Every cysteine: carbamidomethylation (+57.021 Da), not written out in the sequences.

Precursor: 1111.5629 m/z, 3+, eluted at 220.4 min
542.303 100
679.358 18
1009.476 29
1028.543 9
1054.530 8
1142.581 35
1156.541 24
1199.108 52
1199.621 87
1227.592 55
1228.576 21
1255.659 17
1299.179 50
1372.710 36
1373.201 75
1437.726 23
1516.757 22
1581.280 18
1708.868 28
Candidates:
- AVEGTEYSVLNDAFKGPTLIAFSNEHPGAAAR	high
Modifications: none
Elemental formula: C148H226N40O48
Precursor error: +5.9 ppm
Explained intensity: 48%
Cleavages seen: 8 of 31
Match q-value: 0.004
Source protein: Large ribosomal subunit protein uL10 (rplJ, A0A1X0ZLL6)
Species: Pseudomonas putida
Measured neutral mass: 3331.667 Da
Order not shown by the fragments: A1-V9, N11-K15, G16-I20, S23-E25, P27-R32
Assigned peaks: 542.30 = y6; 679.36 = y7; 1009.48 = y10; 1142.58 = y22²⁺; 1156.54 = y11; 1199.11 = y23²⁺; 1227.59 = y12; 1708.87 = y17

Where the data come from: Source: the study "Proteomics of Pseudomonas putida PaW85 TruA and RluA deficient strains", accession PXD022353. The sample was prepared from Pseudomonas putida KT2440. The sample: strain: PaW85 (KT2440 isogenic); material: whole cells; genotype: wild type; medium: M9 glucose + casamino acids; time: mid-log phase. The digest was prepared with trypsin. Instrument of acquisition: LTQ Orbitrap XL.